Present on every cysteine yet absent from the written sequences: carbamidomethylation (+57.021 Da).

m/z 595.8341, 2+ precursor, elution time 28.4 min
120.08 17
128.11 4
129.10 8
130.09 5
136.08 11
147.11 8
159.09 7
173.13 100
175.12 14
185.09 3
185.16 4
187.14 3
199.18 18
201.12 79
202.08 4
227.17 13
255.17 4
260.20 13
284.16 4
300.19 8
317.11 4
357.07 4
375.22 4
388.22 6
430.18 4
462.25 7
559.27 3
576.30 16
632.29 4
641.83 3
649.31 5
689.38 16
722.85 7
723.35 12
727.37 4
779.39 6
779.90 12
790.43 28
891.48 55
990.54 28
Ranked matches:
1. SLVTTLNSDLK | 0.99
Mods: none
Calculated monoisotopic mass: 1189.6554 Da
Precursor mass error: -1.5 ppm
Explained intensity: 69%
Bonds covered: 9 of 10
From protein: Apolipoprotein B-100 (APOB, P04114)
Protein positions: 1792-1802
Observed mass: 1189.654 Da
Cleavage: one end was not made by the enzyme
Annotation: y1-H2O (129.10), y1-NH3 (130.09), y1 (147.11), a2 (173.13), b2 (201.12), int NS (202.08), y2 (260.20), b3 (300.19), int NSD (317.11), y3 (375.22), y4 (462.25), y5-NH3 (559.27), y5 (576.30), y6 (689.38), y7 (790.43), y8 (891.48), y9 (990.54)

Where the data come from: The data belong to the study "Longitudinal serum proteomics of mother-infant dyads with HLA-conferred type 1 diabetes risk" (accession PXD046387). Taxon: Homo sapiens. Sample details: material: serum; clinical group: HLA-conferred type 1 diabetes risk; time: time of delivery. Enzymatic digestion was performed using trypsin. These are HCD spectra acquired on Q Exactive HF.